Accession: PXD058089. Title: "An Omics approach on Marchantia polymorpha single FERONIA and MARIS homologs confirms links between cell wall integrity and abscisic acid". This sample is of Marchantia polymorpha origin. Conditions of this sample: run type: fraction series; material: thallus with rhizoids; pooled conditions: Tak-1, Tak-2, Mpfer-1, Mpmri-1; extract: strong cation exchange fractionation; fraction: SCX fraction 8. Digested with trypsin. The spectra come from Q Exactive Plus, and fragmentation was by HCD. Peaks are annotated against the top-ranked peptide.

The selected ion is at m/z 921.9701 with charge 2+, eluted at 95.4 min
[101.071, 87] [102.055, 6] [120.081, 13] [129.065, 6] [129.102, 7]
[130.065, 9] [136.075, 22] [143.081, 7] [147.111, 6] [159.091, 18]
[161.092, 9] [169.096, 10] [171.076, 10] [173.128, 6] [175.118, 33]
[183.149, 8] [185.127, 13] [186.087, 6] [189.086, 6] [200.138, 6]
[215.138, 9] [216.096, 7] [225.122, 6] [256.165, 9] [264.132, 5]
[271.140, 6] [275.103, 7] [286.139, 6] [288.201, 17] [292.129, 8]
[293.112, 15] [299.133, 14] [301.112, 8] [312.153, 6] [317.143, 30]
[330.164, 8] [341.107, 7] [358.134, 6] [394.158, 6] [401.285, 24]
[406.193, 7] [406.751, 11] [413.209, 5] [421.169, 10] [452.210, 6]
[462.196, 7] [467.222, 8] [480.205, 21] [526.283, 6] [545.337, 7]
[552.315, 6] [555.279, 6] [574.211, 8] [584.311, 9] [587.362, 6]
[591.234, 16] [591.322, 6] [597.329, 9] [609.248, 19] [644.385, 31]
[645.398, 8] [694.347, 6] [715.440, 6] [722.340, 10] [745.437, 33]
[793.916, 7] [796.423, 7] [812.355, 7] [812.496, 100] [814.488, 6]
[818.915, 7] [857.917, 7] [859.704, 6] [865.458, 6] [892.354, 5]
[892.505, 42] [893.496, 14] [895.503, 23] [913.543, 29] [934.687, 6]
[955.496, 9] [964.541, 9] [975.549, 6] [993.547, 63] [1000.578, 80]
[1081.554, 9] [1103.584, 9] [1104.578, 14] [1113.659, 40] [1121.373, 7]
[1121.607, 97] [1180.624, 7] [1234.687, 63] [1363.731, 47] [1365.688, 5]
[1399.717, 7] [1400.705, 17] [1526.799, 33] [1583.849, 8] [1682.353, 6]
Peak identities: Imm-Q at 101.071; Imm-E at 102.055; Imm-F at 120.081; Imm-Y at 136.075; Imm-W at 159.091; a2 at 161.092; b2-H2O at 171.076; y1 at 175.118; b2 at 189.086; internal SQ at 216.096; internal QY-CO at 264.132; internal YE-H2O at 275.103; y2 at 288.201; internal QY at 292.129; internal YE at 293.112; b3-H2O at 299.133; b3 at 317.143; y3 at 401.285; internal YEI at 406.193; internal QYE at 421.169; a4 at 452.210; b4-H2O at 462.196; b4 at 480.205; y4 at 587.362; b5-H2O at 591.234; b5 at 609.248; y5 at 644.385; b6 at 722.340; y6 at 745.437; y13-H2O^2+ at 818.915; y7 at 892.505; y8-H2O at 975.549; y8 at 993.547; y9-H2O at 1103.584; y9-NH3 at 1104.578; y9 at 1121.607; y10 at 1234.687; y11 at 1363.731; y12 at 1526.799
ID: TSQYEIQTFTGWLLR (confident)
Modifications: none | Elemental formula: C85H127N21O25 | Calculated mass: 1841.9312 Da | Matched intensity: 56% | Bond coverage: 13 of 14 | Neutral mass: 1841.926 Da